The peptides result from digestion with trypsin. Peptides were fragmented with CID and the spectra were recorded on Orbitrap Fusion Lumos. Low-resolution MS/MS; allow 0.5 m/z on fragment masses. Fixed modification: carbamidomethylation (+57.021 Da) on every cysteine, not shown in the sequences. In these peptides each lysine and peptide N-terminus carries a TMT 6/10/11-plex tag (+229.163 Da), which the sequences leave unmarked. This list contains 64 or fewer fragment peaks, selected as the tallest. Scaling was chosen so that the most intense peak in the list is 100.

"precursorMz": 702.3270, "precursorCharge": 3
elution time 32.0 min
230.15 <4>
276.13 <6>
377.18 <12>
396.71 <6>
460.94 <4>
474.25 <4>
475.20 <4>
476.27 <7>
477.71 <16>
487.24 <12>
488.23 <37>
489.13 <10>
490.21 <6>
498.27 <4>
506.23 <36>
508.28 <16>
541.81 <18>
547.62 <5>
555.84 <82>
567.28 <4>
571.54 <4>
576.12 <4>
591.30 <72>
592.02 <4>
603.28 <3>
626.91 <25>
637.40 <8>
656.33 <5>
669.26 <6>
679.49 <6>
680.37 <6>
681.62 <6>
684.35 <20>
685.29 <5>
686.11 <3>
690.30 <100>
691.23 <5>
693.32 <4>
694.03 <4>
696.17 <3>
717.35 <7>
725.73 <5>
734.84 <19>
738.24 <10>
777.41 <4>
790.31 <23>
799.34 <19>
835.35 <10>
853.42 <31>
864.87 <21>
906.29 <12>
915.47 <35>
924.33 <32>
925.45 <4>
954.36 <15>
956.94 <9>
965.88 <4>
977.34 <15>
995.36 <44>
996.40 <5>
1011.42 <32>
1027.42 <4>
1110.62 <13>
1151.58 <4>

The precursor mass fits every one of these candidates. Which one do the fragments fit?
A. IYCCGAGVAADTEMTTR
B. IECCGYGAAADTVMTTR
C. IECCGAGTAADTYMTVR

Candidate A. Matched fragment ions of the b and y series: 16 for A, 5 for B and 5 for C.

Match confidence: 0.99
Annotation:
y2 276.13
y3 377.18
b6^2 477.71
b2-18 488.23
b2-18 iso1 489.13
y9^2 498.27
b2 506.23
y4 508.28
b8^2 555.84
b9^2 591.30
b10^2 626.91
y5 637.40
b11^2 684.35
b12^2 734.84
y6 738.24
b13-18^2 790.31
b13^2 799.34
y7-18 835.35
y7 853.42
b14^2 864.87
b15-18^2 or y8-18 906.29
b15^2 915.47
y8 924.33
y8 iso1 925.45
b6 954.36
b16-18^2 956.94
b16^2 965.88
y9-18 977.34
y9 995.36
y9 iso1 996.40
b7 1011.42
b8 1110.62
y11 1151.58